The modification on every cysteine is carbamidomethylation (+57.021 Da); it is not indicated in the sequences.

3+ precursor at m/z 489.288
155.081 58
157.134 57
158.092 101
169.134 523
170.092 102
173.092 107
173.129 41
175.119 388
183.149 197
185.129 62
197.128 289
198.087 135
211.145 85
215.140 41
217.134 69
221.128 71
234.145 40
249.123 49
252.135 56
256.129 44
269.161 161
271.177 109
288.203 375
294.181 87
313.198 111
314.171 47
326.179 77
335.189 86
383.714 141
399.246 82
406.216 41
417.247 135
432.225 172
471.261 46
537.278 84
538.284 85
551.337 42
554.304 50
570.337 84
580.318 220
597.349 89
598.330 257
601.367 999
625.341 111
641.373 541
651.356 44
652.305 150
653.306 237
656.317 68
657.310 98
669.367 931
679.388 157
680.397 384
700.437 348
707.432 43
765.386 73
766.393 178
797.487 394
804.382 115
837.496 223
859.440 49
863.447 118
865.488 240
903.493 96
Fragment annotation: y1 +R at 175.119, y2 +L at 288.203, y3 +E at 417.247, y5 +LA at 601.367, y6 +V at 700.437, y7 +P at 797.487, y7²⁺ at 399.246, b3 +GVR at 313.198, b6 +PST at 598.330, b7 +A at 669.367, b7²⁺ at 335.189, b8²⁺ +P at 383.714, b9 +V at 865.488, y1-NH3 at 158.092, y2-NH3 at 271.177, y4-NH3 at 471.261, b6-H2O at 580.318, b7-H2O at 651.356, b7-H2O²⁺ at 326.179, a6 at 570.337, a7 at 641.373, a9 at 837.496, internal TA-H2O at 155.081, internal LA-CO at 157.134, internal PV-CO at 169.134, internal TA at 173.092, internal LA at 185.129, internal PV at 197.128, internal LAE at 314.171
Match: GVRPSTAPVLAELR (near certain)
Modifications: none; Monoisotopic mass: 1464.8413 Da; Cleavages seen: 8 of 13; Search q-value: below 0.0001; Protein: Shikimate dehydrogenase (NADP(+)) (aroE, Q1LIV0); Taxon: Cupriavidus metallidurans; Order taken from the database: G1-R3, P4-T6, L10-A11

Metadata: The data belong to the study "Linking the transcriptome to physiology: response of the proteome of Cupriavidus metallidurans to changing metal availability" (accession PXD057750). Sample source (organism): Cupriavidus metallidurans CH34. Ultrasonication, ultracentrifugation into soluble and membrane fractions, SP3 digestion with trypsin/Lys-C, C18 cleanup; 180 min nanoLC gradient, Orbitrap Exploris 480 with FAIMS, label-free. Recorded for this sample: medium: Tris-buffered mineral salt medium with sodium gluconate. Protease for the digest: trypsin. These are HCD spectra acquired on Orbitrap Exploris 480.